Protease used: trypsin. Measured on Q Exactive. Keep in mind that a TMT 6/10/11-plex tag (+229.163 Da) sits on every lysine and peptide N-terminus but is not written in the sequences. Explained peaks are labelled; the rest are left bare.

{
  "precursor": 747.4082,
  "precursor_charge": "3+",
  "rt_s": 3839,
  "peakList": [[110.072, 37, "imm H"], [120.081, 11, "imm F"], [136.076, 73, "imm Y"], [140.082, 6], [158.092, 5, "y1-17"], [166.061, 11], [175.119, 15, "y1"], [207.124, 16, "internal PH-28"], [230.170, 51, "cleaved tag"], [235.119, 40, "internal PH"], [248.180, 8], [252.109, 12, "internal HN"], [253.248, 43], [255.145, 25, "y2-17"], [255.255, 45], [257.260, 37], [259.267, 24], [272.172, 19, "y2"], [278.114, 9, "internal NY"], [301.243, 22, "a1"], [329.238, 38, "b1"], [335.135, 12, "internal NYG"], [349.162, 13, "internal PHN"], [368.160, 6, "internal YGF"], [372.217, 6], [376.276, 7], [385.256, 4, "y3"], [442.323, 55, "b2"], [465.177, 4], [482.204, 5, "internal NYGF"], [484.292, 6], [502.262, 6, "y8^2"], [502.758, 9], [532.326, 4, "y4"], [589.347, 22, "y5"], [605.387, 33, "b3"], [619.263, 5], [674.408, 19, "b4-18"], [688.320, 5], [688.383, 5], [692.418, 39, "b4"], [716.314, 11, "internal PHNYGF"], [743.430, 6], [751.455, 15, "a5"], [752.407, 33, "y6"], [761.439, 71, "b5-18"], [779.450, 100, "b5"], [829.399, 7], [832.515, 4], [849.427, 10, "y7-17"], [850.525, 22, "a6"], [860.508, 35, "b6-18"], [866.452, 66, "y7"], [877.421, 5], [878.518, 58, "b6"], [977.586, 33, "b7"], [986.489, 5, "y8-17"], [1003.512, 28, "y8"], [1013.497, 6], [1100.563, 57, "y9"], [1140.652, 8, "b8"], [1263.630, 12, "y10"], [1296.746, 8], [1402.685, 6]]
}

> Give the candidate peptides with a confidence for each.
VLYSSVVYPHNYGFIPR (confidence 0.99)

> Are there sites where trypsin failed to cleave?
No, none.